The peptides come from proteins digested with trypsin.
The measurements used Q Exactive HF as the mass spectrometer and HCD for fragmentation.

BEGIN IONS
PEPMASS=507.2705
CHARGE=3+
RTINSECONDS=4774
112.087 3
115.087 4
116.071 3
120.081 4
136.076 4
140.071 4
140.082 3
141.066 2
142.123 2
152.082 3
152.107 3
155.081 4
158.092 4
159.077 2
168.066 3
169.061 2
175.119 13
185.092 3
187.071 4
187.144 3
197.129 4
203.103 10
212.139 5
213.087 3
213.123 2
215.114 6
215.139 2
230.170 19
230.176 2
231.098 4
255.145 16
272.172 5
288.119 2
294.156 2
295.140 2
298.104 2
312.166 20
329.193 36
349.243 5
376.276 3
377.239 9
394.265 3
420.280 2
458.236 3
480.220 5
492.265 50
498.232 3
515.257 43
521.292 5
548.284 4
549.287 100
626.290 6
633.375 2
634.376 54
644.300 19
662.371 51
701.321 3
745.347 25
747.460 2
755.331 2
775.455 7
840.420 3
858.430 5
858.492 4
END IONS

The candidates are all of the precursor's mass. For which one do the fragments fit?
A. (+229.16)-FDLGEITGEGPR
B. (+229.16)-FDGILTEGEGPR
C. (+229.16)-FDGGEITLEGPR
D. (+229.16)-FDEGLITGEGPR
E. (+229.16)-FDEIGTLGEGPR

B, which is (+229.16)-FDGILTEGEGPR.

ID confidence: very strong, 99%
Labelled peaks: imm R-NH3 = 112.087 | imm F = 120.081 | int GP = 155.081 | y1-NH3+ = 158.092 | int EG-CO = 159.077 | int EG-H2O = 169.061 | y1+ = 175.119 | int EG = 187.071 | int LT-CO = 187.144 | int LT-H2O = 197.129 | int TE-CO = 203.103 | int TE-H2O = 213.087 | int LT = 215.139 | tag ion = 230.170 | int TE = 231.098 | y2-NH3+ = 255.145 | y2+ = 272.172 | int TEG = 288.119 | y3-NH3+ = 312.166 | y3+ = 329.193 | a1+ = 349.243 | b1+ = 377.239 | y4+ = 458.236 | b2+ = 492.265 | y5-NH3+ = 498.232 | y5+ = 515.257 | a3+ = 521.292 | b3+ = 549.287 | y6-H2O+ = 626.290 | a4+ = 634.376 | y6+ = 644.300 | b4+ = 662.371 | y7+ = 745.347 | a5+ = 747.460 | b5+ = 775.455 | y8-H2O+ = 840.420 | y8+ = 858.430 | b6-H2O+ = 858.492